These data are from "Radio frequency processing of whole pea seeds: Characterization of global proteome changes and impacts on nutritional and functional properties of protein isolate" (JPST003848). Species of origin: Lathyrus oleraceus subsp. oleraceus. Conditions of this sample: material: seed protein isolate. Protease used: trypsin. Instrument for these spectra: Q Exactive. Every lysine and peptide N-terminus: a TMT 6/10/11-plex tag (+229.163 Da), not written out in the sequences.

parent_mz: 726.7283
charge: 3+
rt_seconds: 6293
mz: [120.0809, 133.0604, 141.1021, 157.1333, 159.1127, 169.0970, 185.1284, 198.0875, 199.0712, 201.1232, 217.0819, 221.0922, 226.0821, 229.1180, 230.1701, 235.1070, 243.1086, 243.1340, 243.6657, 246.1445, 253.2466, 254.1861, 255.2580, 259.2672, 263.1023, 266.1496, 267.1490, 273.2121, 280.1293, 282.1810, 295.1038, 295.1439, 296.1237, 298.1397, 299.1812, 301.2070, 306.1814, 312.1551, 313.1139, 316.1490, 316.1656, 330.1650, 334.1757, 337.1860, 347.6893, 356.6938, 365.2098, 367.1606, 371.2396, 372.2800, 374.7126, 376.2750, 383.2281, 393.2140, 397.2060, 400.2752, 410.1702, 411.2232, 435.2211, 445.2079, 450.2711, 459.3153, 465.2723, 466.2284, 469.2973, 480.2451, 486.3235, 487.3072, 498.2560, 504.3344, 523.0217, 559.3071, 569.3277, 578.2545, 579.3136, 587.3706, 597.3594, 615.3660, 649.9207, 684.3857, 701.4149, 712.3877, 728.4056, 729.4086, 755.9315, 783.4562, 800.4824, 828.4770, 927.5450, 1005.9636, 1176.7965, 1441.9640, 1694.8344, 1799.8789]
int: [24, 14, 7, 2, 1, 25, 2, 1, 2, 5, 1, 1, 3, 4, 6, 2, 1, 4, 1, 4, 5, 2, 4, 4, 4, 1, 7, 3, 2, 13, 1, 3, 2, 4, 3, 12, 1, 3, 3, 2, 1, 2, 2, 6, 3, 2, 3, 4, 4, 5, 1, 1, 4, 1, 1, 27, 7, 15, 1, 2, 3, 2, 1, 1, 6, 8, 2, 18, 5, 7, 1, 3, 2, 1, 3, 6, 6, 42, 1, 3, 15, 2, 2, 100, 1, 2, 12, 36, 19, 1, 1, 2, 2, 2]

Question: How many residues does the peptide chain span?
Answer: Residues: 18.

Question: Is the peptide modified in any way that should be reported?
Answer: No, none.

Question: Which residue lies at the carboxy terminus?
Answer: Asparagine, written N.

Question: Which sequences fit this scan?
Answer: AVSQNVVPALESVFFDLN
Posterior probability: 99%

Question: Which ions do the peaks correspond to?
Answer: 133.0604 is y1 | 246.1445 is y2 | 301.2070 is b1 | 400.2752 is b2 | 487.3072 is b3 | 615.3660 is b4 | 729.4086 is b5 | 828.4770 is b6 | 927.5450 is b7 | 229.1180 is y2-NH3 | 469.2973 is b3-H2O | 597.3594 is b4-H2O | 712.3877 is b5-NH3 | 273.2121 is a1 | 372.2800 is a2 | 459.3153 is a3 | 587.3706 is a4 | 701.4149 is a5 | 800.4824 is a6 | 141.1021 is int. PA-CO | 157.1333 is int. AL-CO | 169.0970 is int. PA | 185.1284 is int. AL | 199.0712 is int. ES-H2O | 217.0819 is int. ES | 235.1070 is int. FD-CO | 243.1086 is int. QN | 243.1340 is int. LE | 263.1023 is int. FD | 267.1490 is int. FF-CO | 282.1810 is int. PAL | 295.1439 is int. FF | 298.1397 is int. ESV-H2O | 312.1551 is int. LES-H2O | 316.1490 is int. ESV | 316.1656 is int. SVF-H2O | 330.1650 is int. LES | 334.1757 is int. SVF | 410.1702 is int. FFD | 411.2232 is int. PALE | 498.2560 is int. PALES | 120.0809 is immonium F | 230.1701 is intact tag